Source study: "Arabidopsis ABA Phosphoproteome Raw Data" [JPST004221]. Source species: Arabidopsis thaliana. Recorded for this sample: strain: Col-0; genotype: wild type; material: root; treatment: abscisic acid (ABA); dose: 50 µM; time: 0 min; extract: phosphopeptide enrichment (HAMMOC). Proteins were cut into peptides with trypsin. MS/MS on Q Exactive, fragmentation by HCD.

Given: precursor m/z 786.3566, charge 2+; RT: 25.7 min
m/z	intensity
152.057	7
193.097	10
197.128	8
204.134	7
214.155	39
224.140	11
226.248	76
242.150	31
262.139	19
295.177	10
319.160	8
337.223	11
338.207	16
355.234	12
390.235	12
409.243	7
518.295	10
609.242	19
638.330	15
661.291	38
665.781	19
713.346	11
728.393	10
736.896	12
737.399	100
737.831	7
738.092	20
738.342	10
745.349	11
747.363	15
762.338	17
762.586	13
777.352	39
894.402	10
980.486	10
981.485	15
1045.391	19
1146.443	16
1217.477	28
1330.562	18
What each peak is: 214.155 -> a2; 224.140 -> b2-18; 242.150 -> b2; 262.139 -> y2; 337.223 -> b3-18; 338.207 -> b3-17; 355.234 -> b3; 390.235 -> y3; 409.243 -> b4-17; 518.295 -> y4; 609.242 -> y10^2+; 661.291 -> b6-17; 665.781 -> y11^2+; 747.363 -> y6; 777.352 -> prec-18^2+; 894.402 -> y7; 1045.391 -> y8; 1146.443 -> y9; 1217.477 -> y10; 1330.562 -> y11
Peptide matches:
* QIIATC(triox)M(ox)NDQKDK: high
PTMs: trioxidation on C6 and oxidation on M7
Molecular formula: C61H106N18O26S2
Calculated mass: 1570.6967 Da
Matched intensity: 51%
Protein match: Elongation factor 2 (LOS1, Q9ASR1)
Location: 281-293
Organism: Arabidopsis thaliana
Measured neutral mass: 1570.699 Da